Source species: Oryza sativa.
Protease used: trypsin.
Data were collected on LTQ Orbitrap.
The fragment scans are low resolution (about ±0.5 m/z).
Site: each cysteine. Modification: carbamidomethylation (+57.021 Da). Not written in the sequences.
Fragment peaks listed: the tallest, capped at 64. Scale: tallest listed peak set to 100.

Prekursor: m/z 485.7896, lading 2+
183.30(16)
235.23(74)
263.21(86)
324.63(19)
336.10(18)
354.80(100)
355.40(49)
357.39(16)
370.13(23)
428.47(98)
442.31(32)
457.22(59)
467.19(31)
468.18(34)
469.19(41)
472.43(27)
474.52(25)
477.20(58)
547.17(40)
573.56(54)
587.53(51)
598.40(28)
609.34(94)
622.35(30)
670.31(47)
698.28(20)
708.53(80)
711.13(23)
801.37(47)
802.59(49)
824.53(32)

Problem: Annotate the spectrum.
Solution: 235.23 (a(2)); 263.21 (b(2)); 354.80 (y(6)^2); 428.47 (y(7)^2); 472.43 (y(4)); 477.20 (precursor-18^2); 598.40 (b(5)); 609.34 (y(5)); 708.53 (y(6)); 824.53 (b(7))

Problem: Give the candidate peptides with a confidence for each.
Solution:
1) DFVHVLLK, 0.99

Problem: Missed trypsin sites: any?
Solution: None present.